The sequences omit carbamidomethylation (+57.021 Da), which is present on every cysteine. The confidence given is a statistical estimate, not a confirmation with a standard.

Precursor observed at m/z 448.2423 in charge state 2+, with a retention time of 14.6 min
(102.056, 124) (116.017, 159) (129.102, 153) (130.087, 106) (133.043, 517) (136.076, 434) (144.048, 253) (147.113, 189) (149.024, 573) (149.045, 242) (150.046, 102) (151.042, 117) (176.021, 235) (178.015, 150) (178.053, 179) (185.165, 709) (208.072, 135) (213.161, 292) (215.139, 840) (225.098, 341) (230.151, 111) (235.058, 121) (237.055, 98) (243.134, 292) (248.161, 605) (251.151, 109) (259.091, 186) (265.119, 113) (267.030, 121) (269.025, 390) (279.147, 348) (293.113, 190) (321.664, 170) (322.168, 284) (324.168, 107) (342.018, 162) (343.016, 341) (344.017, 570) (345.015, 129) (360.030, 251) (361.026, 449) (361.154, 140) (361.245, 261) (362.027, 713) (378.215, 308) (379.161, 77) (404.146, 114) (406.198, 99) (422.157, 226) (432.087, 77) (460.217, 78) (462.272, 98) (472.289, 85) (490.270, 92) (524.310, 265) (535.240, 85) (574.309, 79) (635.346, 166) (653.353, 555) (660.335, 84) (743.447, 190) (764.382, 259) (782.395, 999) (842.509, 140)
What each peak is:
imm(E)	102.056
y(1)-H2O+	129.102
y(1)-NH3+	130.087
imm(Y)	136.076
y(1)+	147.113
a(2)+	215.139
y(2)-H2O+	230.151
b(2)+	243.134
y(2)+	248.161
y(3)+	361.245
int EEY-H2O	404.146
int EYL	406.198
int EEY	422.157
y(4)+	524.310
b(4)+	535.240
y(5)-H2O+	635.346
y(5)+	653.353
y(6)-H2O+	764.382
y(6)+	782.395
Proposed peptide: IEEYLTK (secure)
Elemental formula: C41H66N8O14
Calculated mass: 894.4698 Da
Mass error: +0.2 ppm
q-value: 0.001
Protein's organism: Homo sapiens
Residues whose order the peaks leave open: none

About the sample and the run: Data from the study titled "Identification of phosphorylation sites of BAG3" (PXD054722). The sample material stems from Homo sapiens. Anti-FLAG immunoprecipitation of BAG3-FLAG, SDS-PAGE, band excision, in-gel trypsin digestion; EASY-nLC 1000 nanoLC, homemade C18 column, Q Exactive Plus DDA (top 20), phospho-S/T/Y search in Proteome Discoverer 2.4. Peptides were produced with trypsin as the protease. The data were collected using HCD fragmentation.